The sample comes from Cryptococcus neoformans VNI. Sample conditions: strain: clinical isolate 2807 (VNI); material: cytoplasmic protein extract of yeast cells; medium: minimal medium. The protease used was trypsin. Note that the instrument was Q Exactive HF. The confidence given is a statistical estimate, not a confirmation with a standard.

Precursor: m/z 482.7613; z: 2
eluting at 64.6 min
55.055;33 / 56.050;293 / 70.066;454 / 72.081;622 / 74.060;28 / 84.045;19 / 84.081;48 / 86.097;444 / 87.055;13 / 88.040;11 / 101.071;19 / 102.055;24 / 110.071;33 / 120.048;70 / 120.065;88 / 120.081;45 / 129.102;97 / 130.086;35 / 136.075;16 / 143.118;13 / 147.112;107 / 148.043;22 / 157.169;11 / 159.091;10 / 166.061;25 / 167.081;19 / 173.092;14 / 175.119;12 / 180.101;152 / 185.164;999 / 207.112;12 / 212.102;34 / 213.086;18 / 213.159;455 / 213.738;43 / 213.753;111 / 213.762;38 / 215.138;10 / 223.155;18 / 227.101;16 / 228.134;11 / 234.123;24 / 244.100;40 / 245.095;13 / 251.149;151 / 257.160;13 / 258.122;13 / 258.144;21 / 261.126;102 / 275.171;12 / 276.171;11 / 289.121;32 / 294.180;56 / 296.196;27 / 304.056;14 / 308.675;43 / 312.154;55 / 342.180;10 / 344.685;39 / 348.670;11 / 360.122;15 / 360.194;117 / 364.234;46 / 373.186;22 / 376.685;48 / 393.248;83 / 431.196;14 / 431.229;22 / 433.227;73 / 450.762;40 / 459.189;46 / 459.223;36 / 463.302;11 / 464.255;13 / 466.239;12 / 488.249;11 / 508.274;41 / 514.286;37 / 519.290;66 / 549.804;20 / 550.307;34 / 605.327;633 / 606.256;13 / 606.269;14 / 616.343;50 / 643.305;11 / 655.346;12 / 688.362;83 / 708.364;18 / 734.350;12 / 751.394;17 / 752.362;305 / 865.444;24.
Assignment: VLM(ox)PDVFK
Certainty: secure
Mods: oxidation on M3 | Formula: C45H73N9O12S | Calculated monoisotopic mass: 963.5099 Da | Precursor mass error: -2.0 ppm | Bond coverage: 7 of 7 | Protein match: Dienelactone hydrolase domain-containing protein (CNAG_04443, J9VSC3) | Species: Cryptococcus neoformans | Residues whose order the peaks leave open: none
Interpreted peaks: 70.07 immonium P, 72.08 immonium V, 84.08 immonium K-NH3, 86.10 immonium L/I, 88.04 immonium D, 120.08 immonium F, 129.10 y1-H2O, 130.09 y1-NH3, 147.11 y1, 185.16 a2, 213.09 internal PD, 213.16 b2, 245.10 internal M(ox)P, 261.13 internal LM(ox), 276.17 y2-H2O, 294.18 y2, 296.20 b3-CH4SO, 312.15 internal PDV, 342.18 b3-H2O, 344.69 y6-CH4SO++, 360.12 internal M(ox)PD, 360.19 b3, 376.69 y6++, 393.25 y3, 433.23 y7++, 450.76 parent-CH4SO++, 459.19 internal M(ox)PDV, 459.22 internal PDVF, 508.27 y4, 605.33 y5, 688.36 y6-CH4SO, 734.35 y6-H2O, 752.36 y6, 865.44 y7
Probably mixed in: LHIVEIGHQAPNPPFQK/4 at m/z 482.01, with 251.15 b2, 275.17 y2, 364.23 b3, 463.30 b4, 519.29 y4, 616.34 y5